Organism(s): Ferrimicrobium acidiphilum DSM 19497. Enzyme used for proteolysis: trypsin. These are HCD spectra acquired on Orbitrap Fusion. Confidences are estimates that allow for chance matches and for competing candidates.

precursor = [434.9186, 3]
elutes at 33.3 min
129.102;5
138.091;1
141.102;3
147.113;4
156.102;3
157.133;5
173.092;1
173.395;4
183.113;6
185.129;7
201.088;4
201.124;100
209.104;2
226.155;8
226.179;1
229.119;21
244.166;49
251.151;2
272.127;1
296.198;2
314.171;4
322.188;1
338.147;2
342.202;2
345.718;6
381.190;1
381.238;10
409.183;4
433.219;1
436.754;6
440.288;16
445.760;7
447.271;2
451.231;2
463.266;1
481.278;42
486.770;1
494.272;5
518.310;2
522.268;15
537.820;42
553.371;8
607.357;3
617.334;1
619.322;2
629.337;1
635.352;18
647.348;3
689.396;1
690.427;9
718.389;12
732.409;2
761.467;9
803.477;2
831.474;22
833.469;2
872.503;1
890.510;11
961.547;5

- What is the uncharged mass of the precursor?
  A neutral mass of 1301.734 Da follows from (m/z − 1.00728) × 3.

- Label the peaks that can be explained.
  147.113 -> y1; 244.166 -> y2; 440.288 -> y4; 553.371 -> y5; 690.427 -> y6; 345.718 -> y6(2+); 761.467 -> y7; 381.238 -> y7(2+); 890.510 -> y8; 445.760 -> y8(2+); 961.547 -> y9; 481.278 -> y9(2+); 537.820 -> y10(2+); 229.119 -> b2; 342.202 -> b3; 129.102 -> y1-18; 226.155 -> y2-18; 201.124 -> a2; 157.133 -> LA-28 internal; 173.092 -> AQ[Deamidated]-28 internal; 185.129 -> LA internal; 201.088 -> AQ[Deamidated] internal; 209.104 -> AH internal; 251.151 -> HL internal; 272.127 -> AQ[Deamidated]A internal; 314.171 -> LAQ[Deamidated] internal; 322.188 -> AHL internal; 338.147 -> Q[Deamidated]AH internal; 409.183 -> AQ[Deamidated]AH internal; 447.271 -> HLPV internal; 451.231 -> Q[Deamidated]AHL internal

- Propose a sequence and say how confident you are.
  DLLAQ[Deamidated]AHLPVPK
Confidence: 99%